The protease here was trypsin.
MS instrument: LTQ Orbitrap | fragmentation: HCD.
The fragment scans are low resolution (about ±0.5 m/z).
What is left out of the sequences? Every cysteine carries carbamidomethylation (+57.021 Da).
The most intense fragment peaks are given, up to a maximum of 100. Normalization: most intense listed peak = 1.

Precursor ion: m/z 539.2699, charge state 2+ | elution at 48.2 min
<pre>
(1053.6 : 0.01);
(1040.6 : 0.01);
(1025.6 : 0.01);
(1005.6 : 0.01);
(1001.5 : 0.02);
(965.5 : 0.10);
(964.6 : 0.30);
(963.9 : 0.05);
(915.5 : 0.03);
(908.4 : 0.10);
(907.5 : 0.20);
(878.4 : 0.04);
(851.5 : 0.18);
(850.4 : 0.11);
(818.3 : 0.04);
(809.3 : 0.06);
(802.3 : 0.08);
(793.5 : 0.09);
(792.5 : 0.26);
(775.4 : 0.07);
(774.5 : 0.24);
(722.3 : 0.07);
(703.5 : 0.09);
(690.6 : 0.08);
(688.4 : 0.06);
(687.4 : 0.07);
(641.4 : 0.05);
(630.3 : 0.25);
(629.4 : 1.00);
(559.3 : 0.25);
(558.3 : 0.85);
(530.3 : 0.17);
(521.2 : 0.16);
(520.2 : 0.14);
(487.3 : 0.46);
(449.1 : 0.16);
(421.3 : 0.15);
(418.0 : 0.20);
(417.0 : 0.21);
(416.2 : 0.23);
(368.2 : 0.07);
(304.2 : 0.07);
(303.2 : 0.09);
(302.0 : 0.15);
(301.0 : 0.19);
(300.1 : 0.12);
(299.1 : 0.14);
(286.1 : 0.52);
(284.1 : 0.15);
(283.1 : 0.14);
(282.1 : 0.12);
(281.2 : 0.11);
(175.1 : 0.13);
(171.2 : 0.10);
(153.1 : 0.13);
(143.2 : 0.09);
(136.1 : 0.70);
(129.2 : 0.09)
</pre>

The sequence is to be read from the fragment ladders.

The uncharged mass of the precursor at m/z 539.2699 (2+) is 1076.525 Da.

y series from the C-terminal end, starting value H2O + H+ (19.018):
y1 175.1: +156.1 = R
y2 303.2: +128.1 = K/Q
y3 416.2: +113.0 = L/I
y4 487.3: +71.1 = A
y5 558.3: +71.0 = A
y6 629.4: +71.1 = A
y7 792.5: +163.1 = Y
y8 907.5: +115.0 = D
y9 964.6: +57.1 = G
Final y -> MH+: 112.9 = a gap consistent with L/I

Reading from the N-terminal end, the b series starts at a proton (1.007):
b2 171.2: +170.2 = a gap consistent with A + V, or G + L/I
b3 286.1: +114.9 = D
b4 449.1: +163.0 = Y
b5 520.2: +71.1 = A

Sequence with mass gaps: <gap 112.9>GDYAAAL(K/Q)R. L stands for leucine or isoleucine, which have the same mass.

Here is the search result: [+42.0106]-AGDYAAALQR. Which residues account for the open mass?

Gap 112.9 -> [+42.0106]-A (113.048)
Total: 1076.525 Da calculated, 1076.525 Da from the precursor.

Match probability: 90%
Ions assigned: imm Y (136.1); a2 (143.2); b2-H2O (153.1); b2 (171.2); y1 (175.1); b3 (286.1); y2 (303.2); y3 (416.2); a4 (421.3); b4 (449.1); y4 (487.3); b5 (520.2); precursor-H2O²⁺ (530.3); y5 (558.3); y5 isotope (559.3); y6 (629.4); y6 isotope (630.3); y7 (792.5); y7 isotope (793.5); y8 (907.5); y8 isotope (908.4); y9 (964.6); y9 isotope (965.5)